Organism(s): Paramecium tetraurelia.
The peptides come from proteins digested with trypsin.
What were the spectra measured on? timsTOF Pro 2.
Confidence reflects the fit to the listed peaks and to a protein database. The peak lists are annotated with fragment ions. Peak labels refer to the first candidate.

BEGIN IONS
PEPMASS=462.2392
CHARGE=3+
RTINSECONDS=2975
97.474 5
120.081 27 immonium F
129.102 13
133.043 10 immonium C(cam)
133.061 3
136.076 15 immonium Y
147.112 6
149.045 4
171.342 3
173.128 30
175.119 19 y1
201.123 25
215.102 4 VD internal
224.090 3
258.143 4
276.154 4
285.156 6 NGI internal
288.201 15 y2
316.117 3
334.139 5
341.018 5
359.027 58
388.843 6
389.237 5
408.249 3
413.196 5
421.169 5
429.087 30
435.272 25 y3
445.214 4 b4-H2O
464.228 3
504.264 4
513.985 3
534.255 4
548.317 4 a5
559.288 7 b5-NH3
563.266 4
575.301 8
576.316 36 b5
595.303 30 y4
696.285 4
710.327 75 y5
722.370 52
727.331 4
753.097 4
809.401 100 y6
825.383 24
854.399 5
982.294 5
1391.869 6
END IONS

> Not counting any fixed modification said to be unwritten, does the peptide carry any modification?
Yes. To be listed: carbamidomethylation on C8.

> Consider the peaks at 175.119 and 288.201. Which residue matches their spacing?
Here the gap is 113.082, a match for leucine or isoleucine (L/I) with its residue mass of 113.084.

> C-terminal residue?
R (arginine).

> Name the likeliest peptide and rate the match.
{"KYNGIVDC(cam)FIR": "99%"}

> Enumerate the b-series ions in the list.
b5.

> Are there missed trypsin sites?
1 found, after K1.

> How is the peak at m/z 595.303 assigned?
m/z 595.303 = y4; the last 4 residues (CFIR), charge 1+.